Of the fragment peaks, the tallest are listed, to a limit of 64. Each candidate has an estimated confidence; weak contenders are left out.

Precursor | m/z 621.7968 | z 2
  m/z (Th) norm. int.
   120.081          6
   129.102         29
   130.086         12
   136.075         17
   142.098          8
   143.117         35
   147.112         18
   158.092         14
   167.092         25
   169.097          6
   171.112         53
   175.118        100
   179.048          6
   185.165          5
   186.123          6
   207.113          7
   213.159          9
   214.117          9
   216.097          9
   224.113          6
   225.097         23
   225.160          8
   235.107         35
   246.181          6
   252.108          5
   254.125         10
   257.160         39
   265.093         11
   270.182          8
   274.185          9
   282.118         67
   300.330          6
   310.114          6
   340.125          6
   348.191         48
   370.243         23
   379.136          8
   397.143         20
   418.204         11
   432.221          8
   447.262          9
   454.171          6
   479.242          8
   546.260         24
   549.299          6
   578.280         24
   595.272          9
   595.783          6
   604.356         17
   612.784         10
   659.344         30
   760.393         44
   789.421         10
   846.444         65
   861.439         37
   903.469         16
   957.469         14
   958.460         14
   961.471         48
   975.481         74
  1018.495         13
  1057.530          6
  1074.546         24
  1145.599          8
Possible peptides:
1. SH[Carbamidomethyl]DGPFIAGER, 75%
2. none of these, 25%
Measured neutral mass: 1241.579 Da
Assigned peaks: 120.081 immonium F, 158.092 y1-NH3, 175.118 y1, 254.125 a2, 282.118 b2, 379.136 b3-H2O, 397.143 b3, 432.221 y4, 454.171 b4, 578.280 y10^2, 612.784 parent-H2O^2, 789.421 y7, 846.444 y8, 961.471 y9

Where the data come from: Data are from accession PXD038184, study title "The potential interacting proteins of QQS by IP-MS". This sample is of Arabidopsis thaliana origin. Sample conditions: material: anthers; time: flower stage 12-15; extract: immunoprecipitate. Proteins were digested with trypsin. Instrument: LTQ; fragmentation: HCD.